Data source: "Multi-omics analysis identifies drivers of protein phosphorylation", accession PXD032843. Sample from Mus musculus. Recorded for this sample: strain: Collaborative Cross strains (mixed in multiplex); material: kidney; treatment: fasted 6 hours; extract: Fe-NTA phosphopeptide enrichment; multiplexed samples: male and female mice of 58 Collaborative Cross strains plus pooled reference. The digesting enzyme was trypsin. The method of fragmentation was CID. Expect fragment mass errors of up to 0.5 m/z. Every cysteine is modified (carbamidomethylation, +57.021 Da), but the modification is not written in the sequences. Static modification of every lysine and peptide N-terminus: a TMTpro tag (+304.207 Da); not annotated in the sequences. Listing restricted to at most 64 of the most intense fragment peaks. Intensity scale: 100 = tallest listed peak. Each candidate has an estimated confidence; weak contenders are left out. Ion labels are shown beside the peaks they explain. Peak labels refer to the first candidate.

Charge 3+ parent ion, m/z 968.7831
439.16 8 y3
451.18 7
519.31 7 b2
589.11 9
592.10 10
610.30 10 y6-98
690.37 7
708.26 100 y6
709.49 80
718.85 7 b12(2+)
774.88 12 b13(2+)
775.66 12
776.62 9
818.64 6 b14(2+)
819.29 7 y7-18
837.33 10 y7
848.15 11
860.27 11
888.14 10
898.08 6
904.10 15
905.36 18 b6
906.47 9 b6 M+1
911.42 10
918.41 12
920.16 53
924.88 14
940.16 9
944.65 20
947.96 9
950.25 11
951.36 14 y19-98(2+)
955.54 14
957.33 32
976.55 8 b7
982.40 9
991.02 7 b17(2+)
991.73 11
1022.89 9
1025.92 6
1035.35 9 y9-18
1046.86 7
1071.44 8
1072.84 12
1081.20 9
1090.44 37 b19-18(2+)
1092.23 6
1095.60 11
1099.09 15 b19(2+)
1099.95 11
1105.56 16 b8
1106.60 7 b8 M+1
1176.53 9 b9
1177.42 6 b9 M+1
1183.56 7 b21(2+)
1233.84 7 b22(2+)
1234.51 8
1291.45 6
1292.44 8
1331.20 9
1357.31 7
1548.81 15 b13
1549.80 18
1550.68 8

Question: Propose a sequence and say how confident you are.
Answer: TIGSLEAEADSGLSTDESEPATS(+79.97)PR 0.95

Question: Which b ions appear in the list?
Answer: b2, b6, b7, b8, b9, b12, b13, b14, b17, b19, b21 and b22.

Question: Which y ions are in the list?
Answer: y3, y6 and y7.

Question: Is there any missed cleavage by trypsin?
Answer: It has none.